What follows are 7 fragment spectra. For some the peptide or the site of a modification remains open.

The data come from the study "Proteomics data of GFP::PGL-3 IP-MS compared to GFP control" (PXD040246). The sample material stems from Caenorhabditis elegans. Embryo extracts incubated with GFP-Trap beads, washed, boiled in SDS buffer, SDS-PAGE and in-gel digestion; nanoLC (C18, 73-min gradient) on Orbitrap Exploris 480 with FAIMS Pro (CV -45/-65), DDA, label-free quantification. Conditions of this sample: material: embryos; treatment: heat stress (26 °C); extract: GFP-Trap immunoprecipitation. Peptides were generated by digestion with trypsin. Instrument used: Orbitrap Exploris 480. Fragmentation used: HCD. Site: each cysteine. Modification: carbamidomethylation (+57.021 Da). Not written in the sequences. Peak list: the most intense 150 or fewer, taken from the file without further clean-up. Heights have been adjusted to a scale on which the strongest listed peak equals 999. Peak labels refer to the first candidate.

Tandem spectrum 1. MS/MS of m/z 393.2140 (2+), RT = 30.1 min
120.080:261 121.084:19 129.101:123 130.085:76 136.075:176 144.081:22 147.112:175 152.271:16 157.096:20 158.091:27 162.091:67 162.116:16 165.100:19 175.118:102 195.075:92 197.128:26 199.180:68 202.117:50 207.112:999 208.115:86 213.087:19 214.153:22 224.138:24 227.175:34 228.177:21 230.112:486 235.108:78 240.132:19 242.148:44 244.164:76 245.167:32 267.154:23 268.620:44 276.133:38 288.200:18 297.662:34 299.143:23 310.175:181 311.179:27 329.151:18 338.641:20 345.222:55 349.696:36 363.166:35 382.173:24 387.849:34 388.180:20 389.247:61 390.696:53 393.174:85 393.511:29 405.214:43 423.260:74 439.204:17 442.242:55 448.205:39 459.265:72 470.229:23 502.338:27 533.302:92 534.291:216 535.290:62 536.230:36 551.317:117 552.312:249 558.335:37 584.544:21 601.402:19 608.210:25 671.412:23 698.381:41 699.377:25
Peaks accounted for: none made
Peptide matches: unknown
Precursor neutral mass: 784.413 Da

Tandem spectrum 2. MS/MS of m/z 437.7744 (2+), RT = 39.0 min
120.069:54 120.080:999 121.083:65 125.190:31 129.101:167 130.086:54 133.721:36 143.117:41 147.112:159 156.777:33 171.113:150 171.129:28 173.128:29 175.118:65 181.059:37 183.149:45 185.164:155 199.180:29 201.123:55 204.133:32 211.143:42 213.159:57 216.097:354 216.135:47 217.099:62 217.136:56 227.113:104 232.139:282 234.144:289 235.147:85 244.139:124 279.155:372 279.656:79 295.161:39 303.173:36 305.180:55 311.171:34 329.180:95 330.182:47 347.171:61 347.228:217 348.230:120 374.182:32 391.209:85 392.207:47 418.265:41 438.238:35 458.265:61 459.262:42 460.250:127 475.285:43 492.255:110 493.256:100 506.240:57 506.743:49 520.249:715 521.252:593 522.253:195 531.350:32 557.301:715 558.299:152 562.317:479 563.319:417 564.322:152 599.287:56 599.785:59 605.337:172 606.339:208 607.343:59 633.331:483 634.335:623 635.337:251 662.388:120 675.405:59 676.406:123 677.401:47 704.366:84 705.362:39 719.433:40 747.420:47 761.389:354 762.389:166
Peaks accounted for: 129.101: y1-H2O; 130.086: y1-NH3; 147.112: y1; 185.164: a2; 201.123: y4-NH3²⁺; 204.133: y2; 213.159: b2; 305.180: y3; 418.265: y4; 531.350: y5; 662.388: y6
Peptide matches:
1) VLMIITGK - 90%
Elemental formula: C40H75N9O10S; Matched intensity: 8%; Protein: Chitobiosyldiphosphodolichol beta-mannosyltransferase (algn-1, Q22797); Precursor neutral mass: 873.534 Da

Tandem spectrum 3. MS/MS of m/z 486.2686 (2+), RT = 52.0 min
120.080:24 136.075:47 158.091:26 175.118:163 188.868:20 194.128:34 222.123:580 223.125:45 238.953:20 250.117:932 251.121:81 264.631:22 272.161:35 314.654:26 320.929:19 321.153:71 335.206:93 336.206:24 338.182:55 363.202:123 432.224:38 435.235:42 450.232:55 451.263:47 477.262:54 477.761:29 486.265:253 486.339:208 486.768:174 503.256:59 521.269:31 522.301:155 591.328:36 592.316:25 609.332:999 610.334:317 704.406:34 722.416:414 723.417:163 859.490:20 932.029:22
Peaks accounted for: none made
Peptide matches: not identified
Precursor neutral mass: 970.523 Da

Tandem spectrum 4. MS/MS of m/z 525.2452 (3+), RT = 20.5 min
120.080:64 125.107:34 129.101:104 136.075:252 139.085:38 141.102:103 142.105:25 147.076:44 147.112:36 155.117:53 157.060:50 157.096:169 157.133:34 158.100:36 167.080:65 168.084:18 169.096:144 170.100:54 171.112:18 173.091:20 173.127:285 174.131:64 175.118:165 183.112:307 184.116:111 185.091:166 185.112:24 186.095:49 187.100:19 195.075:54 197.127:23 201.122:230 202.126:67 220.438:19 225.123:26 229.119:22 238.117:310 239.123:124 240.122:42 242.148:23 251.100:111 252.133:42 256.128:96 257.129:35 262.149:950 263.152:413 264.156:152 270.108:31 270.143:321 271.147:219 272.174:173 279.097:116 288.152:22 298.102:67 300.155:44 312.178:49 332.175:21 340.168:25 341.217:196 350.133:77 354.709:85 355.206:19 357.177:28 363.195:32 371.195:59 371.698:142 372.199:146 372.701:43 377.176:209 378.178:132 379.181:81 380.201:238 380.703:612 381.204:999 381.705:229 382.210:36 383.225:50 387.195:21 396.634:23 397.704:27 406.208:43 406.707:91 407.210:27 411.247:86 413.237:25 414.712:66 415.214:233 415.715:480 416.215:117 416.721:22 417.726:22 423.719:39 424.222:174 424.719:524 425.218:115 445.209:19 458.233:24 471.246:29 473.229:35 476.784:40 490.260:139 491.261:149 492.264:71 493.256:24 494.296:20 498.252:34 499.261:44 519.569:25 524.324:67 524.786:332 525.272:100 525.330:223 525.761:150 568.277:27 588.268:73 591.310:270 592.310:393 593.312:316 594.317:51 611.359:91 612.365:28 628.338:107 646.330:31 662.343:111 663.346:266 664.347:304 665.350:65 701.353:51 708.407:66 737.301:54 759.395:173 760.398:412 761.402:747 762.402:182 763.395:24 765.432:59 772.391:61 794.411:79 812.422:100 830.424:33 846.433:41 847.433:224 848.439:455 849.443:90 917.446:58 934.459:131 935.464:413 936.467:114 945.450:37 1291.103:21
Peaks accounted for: none made
Peptide matches: none found
Precursor neutral mass: 1572.714 Da

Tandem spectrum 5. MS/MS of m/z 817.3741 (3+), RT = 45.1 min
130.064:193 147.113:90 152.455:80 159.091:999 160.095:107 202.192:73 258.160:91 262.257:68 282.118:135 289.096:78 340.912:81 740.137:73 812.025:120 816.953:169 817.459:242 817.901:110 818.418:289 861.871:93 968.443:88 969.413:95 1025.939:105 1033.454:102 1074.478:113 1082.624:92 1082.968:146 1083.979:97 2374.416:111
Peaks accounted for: none made
Peptide matches: not identified
Precursor neutral mass: 2449.100 Da

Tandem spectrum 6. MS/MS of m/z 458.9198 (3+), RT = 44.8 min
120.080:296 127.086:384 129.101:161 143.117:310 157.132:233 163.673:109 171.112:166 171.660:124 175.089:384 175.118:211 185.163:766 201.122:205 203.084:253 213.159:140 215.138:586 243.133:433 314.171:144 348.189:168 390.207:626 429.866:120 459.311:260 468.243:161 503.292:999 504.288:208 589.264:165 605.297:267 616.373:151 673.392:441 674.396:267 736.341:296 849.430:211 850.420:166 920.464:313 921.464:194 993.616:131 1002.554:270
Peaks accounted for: 175.089: a2; 175.118: y1; 203.084: b2; 390.207: y3; 503.292: y4; 589.264: b6; 616.373: y5; 673.392: y6; 674.396: y6+i; 1002.554: y9
Peptide matches:
1) AMAVSELGIISQR - 99%
Elemental formula: C58H103N17O19S; Matched intensity: 37%; Precursor neutral mass: 1373.738 Da

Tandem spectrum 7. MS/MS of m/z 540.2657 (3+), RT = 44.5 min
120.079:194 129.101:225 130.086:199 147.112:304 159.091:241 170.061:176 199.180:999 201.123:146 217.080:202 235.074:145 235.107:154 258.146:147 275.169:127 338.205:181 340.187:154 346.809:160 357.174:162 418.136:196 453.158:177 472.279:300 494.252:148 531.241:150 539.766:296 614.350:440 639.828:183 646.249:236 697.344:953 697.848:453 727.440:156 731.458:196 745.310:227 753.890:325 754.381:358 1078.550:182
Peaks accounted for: 129.101: y1-H2O; 130.086: y1-NH3; 147.112: y1; 258.146: y2-NH3; 275.169: y2; 340.187: internal LPE; 357.174: internal QLD; 418.136: b3; 614.350: y5; 646.249: b5; 727.440: y6; 745.310: b6
Peptide matches:
1) CEQLDVM(ox)LPEIQK - 98%
Elemental formula: C68H115N17O24S2; Matched intensity: 29%; Protein: SWI/SNF-related matrix-associated actin-dependent regulator of chromatin subfamily A containing DEAD/H box 1 homolog (smrd-1, G5EDG2); Precursor neutral mass: 1617.775 Da